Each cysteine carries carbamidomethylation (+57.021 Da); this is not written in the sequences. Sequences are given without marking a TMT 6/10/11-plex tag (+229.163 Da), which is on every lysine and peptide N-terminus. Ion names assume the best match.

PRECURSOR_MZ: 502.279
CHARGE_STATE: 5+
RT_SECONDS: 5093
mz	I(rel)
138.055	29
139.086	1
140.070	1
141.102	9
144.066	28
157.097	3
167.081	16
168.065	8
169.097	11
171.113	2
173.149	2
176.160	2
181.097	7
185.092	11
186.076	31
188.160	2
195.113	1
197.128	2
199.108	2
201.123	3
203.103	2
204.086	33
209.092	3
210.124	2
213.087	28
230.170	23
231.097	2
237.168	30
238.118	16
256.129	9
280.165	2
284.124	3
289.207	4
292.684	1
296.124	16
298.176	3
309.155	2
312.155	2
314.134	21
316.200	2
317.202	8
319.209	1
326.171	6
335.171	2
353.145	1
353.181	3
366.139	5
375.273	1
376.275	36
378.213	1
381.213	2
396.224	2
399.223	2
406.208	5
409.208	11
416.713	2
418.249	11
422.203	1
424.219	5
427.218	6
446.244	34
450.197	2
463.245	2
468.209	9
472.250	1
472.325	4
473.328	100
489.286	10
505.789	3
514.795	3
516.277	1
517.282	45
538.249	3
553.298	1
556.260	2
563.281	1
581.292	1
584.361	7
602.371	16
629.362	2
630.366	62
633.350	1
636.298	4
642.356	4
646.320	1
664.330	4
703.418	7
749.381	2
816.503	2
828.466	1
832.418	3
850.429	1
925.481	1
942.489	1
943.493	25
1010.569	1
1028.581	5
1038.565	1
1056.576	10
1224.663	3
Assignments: 376.275 (y1 +K); 473.328 (y2 +P); 237.168 (y2^2); 602.371 (y3 +E); 703.418 (y4 +T); 816.503 (y5 +L); 1028.581 (y7 +PD); 514.795 (y7^2); 642.356 (y10^2 +PSA); 317.202 (b1 +S); 446.244 (b2 +E); 517.282 (b3 +A); 630.366 (b4 +L); 828.466 (b6 +PT); 943.493 (b7 +D); 1056.576 (b8 +L); 1224.663 (b10 +PA); 584.361 (y3-H2O); 292.684 (y3-H2O^2); 1010.569 (y7-H2O); 505.789 (y7-H2O^2); 633.350 (y10-H2O^2); 925.481 (b7-H2O); 1038.565 (b8-H2O); 289.207 (a1); 418.249 (a2); 489.286 (a3); 141.102 (internal PA-CO); 157.097 (internal PS-CO); 167.081 (internal PS-H2O); 169.097 (internal PA); 171.113 (internal PT-CO); 181.097 (internal PT-H2O); 185.092 (internal PS); 199.108 (internal PT); 203.103 (internal TE-CO); 213.087 (internal PD); 231.097 (internal TE); 238.118 (internal APS-H2O); 256.129 (internal APS); 284.124 (internal APD); 296.124 (internal PTD-H2O); 314.134 (internal PTD); 326.171 (internal DLP); 353.181 (internal PAPS); 424.219 (internal PAPSA); 427.218 (internal LPTD); 468.209 (internal PSAPD); 556.260 (internal PDLTE); 581.292 (internal PSAPDL); 230.170 (intact tag)
Potential peptides:
#1 SEALPTDLPAPSAPDLTEPK - 0.99
PTMs: only the fixed ones | Chemical formula: C106[13C]8H185N23[15N]2O37 | Calculated mass: 2506.3572 Da | Backbone bonds with an ion: 14 of 19 | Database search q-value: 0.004 | Protein match: Glucosidase 2 subunit beta (PRKCSH, P14314) | Residues: 282-301 | Protein's organism: Homo sapiens

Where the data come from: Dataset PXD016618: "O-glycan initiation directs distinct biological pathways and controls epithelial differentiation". The sample is from Homo sapiens. Sample details: run type: fraction series; strain: HaCaT; material: keratinocyte cell line; extract: Jacalin lectin enriched desialylated O-glycopeptides; method: TMT10plex, Orbitrap Fusion, HCD/ETD; mixed conditions: wild type, GALNT1 knockout, GALNT2 knockout, GALNT3 knockout (three clones each); fraction: high pH fraction 3. The peptides result from digestion with trypsin.